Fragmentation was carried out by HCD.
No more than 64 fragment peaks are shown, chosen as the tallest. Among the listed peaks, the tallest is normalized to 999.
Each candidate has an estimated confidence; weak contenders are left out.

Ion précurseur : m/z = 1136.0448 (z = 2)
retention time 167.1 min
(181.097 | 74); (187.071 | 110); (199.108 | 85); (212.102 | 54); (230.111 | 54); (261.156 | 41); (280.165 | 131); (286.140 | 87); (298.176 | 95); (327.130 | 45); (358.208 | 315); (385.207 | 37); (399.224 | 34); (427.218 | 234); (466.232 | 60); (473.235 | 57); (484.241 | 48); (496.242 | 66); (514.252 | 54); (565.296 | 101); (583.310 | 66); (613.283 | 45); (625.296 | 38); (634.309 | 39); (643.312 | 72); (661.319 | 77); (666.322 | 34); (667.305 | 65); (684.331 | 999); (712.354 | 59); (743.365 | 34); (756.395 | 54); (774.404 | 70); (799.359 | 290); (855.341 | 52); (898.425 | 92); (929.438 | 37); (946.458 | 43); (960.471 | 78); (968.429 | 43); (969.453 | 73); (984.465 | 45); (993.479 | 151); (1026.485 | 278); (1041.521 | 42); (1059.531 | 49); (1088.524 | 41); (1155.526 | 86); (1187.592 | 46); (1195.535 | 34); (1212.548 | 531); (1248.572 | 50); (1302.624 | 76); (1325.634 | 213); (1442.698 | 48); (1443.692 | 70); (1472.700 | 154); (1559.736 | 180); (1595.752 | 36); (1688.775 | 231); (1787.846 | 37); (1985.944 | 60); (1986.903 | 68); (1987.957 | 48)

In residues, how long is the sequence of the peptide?
Residues: 22.

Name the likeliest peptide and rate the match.
1. GEVPTVESFLGEGAVDPNDPNK 99%

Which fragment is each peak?
y6 = 684.33, y12 = 1212.55, y3 = 358.21, y7 = 799.36, y10 = 1026.49, int EVPT = 427.22, y16 = 1688.78, y13 = 1325.63, y15 = 1559.74, y19^2 = 993.48, int VPT-H2O = 280.17, b2 = 187.07, b6-H2O = 565.30, int VPT = 298.18, y8 = 898.43, b3 = 286.14, y11 = 1155.53, int PT = 199.11, int PTVESF = 661.32, b13 = 1302.62, int PT-H2O = 181.10, y9 = 969.45, b6 = 583.31, y6-NH3 = 667.31, y19 = 1985.94, b5-H2O = 466.23, b7 = 712.35, y4 = 473.24, int PTVES = 514.25, int PN = 212.10, b10 = 1059.53, b5 = 484.24, y19-H2O^2 = 984.47, int DPN = 327.13, b9 = 946.46, b10-H2O = 1041.52, y2 = 261.16, y17 = 1787.85, y6-H2O = 666.32

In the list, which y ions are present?
y2, y3, y4, y6, y7, y8, y9, y10, y11, y12, y13, y15, y16, y17 and y19.

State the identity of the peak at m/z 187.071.
m/z 187.071 = b2; the first 2 residues (GE), charge 1+.

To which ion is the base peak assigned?
Identity of m/z 684.331: y6 - the last 6 residues (PNDPNK), charge 1+.